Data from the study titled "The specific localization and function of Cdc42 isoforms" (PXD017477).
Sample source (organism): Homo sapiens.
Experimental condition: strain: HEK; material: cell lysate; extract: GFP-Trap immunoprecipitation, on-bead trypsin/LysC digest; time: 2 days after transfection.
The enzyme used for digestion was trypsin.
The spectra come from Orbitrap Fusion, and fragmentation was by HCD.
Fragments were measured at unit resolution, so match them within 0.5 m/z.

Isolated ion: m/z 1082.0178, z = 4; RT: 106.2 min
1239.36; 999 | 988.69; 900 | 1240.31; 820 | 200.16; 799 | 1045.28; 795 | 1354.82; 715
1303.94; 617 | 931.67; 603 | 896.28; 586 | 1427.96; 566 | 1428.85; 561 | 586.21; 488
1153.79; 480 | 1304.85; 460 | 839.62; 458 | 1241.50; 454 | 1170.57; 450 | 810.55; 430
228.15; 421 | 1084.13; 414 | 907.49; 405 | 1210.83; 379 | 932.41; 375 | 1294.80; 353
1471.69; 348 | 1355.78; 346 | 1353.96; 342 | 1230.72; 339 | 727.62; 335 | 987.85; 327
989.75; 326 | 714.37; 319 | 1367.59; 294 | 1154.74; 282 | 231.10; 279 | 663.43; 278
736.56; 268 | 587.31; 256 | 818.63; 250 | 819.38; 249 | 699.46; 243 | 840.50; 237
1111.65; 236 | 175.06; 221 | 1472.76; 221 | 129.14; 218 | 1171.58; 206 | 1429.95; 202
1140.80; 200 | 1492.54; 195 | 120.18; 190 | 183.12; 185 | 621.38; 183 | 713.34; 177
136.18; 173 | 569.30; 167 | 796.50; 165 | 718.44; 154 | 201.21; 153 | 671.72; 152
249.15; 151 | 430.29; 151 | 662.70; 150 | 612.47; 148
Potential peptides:
- NLSDIRGPSTEATEFTEGNFAILALGGGYLHWGHFEMMR - 99%
PTMs: none; Calculated monoisotopic mass: 4324.0470 Da; Precursor mass error: -1.1 ppm; Share of listed intensity explained: 40%; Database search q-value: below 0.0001; Species: Homo sapiens; Observed mass: 4324.042 Da; Order taken from the database: N1-L2, S3-D4, I5-R6, G7-E11, A21-L23, A24-W32, G33-H34, F35-M38
Annotation: 120.18 [F immonium] | 136.18 [Y immonium] | 175.06 [y1] | 200.16 [a2] | 228.15 [b2] | 430.29 [b4] | 612.47 [b12-H2O++] | 621.38 [b12++] | 699.46 [b6] | 713.34 [y5] | 736.56 [b14++] | 907.49 [y7] | 931.67 [y16++] | 1084.13 [b20++] | 1153.79 [y20++] | 1170.57 [b11] | 1171.58 [b11 iso1] | 1210.83 [y21++] | 1239.36 [y22++] | 1303.94 [y23++] | 1353.96 [y24++] | 1427.96 [y25++] | 1471.69 [b14] | 1472.76 [b14 iso1] | 1492.54 [y26++]